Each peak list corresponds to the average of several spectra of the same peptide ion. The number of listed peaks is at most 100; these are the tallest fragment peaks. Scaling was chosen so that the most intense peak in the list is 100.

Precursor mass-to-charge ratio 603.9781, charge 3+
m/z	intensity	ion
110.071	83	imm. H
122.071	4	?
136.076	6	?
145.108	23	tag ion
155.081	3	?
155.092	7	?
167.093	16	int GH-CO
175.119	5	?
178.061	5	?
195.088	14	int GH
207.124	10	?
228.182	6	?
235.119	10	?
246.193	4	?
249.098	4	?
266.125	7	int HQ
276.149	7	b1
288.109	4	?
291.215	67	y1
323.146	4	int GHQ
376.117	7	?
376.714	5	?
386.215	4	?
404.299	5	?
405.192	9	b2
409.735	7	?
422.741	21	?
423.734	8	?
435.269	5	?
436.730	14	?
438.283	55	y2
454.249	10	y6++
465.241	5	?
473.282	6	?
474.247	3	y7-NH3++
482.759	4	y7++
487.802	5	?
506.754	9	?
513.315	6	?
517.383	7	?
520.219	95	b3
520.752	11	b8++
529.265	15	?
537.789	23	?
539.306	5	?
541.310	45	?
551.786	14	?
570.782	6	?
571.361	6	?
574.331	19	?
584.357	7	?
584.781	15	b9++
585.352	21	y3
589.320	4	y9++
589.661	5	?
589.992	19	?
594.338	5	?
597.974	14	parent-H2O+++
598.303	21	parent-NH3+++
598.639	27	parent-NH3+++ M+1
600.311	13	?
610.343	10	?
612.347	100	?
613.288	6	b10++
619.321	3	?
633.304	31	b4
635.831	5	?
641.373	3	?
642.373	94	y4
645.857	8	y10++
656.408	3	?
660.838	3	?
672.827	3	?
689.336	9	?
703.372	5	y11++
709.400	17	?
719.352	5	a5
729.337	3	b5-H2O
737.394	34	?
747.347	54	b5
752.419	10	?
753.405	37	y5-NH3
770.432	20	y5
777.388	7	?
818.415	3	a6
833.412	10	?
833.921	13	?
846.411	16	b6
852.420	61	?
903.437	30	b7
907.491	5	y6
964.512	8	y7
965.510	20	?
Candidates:
* [iTRAQ4plex]-MEDINVGHQGFFK[iTRAQ4plex]	confident, 99%
Monoisotopic mass: 1808.9123 Da
Stretches of unproven order: none

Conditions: Species of origin: Plasmodium falciparum. The fragments were produced by HCD.